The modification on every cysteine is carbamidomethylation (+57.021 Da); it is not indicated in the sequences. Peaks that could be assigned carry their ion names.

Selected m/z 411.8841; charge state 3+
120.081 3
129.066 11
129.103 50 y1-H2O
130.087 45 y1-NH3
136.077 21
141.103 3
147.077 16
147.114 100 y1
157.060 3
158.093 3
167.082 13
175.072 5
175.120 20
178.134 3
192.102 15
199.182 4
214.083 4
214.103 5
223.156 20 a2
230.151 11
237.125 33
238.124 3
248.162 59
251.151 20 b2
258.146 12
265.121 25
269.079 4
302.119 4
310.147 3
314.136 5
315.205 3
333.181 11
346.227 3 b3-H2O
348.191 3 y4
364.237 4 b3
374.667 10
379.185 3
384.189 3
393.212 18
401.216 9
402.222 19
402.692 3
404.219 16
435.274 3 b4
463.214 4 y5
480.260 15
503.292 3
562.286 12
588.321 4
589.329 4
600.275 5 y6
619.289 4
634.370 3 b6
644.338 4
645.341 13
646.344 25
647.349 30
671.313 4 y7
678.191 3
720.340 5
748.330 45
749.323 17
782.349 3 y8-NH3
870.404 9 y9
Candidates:
1. HLIAQAHN[Deamidated]GSGK, probability 0.98
Molecular formula: C52H84N18O17 | Theoretical neutral mass: 1232.6262 Da | Intensity explained: 33% | Bonds covered: 8 of 11 | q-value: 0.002 | Observed mass: 1232.630 Da

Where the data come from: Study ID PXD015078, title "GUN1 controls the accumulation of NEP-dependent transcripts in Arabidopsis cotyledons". This sample is of Arabidopsis thaliana origin. Protease used: trypsin. Run on Q Exactive.